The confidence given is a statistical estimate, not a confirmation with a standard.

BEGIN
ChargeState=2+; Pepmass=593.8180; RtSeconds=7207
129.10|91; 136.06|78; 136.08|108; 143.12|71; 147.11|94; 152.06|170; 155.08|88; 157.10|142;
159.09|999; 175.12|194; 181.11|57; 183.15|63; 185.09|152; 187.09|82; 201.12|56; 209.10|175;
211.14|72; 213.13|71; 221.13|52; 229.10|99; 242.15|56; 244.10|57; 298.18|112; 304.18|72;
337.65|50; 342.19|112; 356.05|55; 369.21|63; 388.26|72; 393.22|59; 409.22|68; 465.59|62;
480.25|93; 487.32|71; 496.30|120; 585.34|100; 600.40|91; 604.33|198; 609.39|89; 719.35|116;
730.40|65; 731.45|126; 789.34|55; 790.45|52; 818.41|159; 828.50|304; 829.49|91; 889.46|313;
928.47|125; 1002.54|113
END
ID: SPIAVDGLC[+57.0215]VR (very high)
Elemental formula: C50H87N15O16S
Monoisotopic mass: 1185.6176 Da
Error: +3.2 ppm
Matched intensity: 26%
Backbone bonds with an ion: 6 of 10
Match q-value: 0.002
From protein: Aspartate-semialdehyde dehydrogenase (asd, Q1LKH8)
Location: 266-276
Taxon: Cupriavidus metallidurans
Measured neutral mass: 1185.621 Da
Cleavage: one end was not made by the enzyme
Assignments: y1 +R = 175.12 | y5 = 604.33 | y6 +D = 719.35 | y7 +V = 818.41 | y8 +A = 889.46 | y9 +I = 1002.54 | b2 +SP = 185.09 | b3 +I = 298.18 | b4 +A = 369.21 | a2 = 157.10

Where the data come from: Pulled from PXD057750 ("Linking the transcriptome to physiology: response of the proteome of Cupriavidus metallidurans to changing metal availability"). Biological source: Cupriavidus metallidurans CH34. Sample details: medium: Tris-buffered mineral salt medium with sodium gluconate. enzyme=trypsin. Fragmentation by HCD; spectra measured on Orbitrap Exploris 480.